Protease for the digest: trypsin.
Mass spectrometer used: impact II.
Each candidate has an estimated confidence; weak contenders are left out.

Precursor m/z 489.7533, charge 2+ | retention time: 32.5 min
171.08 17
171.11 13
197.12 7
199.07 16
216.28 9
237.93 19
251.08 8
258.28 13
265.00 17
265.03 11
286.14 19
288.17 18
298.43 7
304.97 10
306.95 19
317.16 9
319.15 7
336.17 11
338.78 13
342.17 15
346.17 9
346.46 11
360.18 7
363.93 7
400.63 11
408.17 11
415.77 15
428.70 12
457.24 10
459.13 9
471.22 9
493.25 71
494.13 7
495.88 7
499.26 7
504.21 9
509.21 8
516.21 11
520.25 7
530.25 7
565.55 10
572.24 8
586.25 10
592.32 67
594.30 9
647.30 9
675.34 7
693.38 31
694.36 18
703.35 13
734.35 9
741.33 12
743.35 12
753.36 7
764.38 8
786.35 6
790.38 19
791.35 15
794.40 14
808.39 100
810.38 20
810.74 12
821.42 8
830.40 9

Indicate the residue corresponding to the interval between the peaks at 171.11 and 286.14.
Taking the difference yields 115.03, in agreement with aspartate (D), residue mass 115.03.

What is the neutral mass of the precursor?
Result 977.492 Da; calc: (m/z − 1.00728) × 2.

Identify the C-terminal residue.
R, that is, arginine.

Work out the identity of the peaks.
493.25 (y4+) | 592.32 (y5+) | 693.38 (y6+) | 808.39 (y7+) | 171.11 (b2+) | 286.14 (b3+) | 790.38 (y7-H2O+) | 791.35 (y7-NH3+)

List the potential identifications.
AVDTVFNGR 98%

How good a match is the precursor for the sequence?
The m/z calculates to 489.7538, so the error is -1.0 ppm.

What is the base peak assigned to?
At m/z 808.39: y7+, corresponding to the last 7 residues (DTVFNGR), charge 1+.

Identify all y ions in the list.
y4, y5, y6 and y7.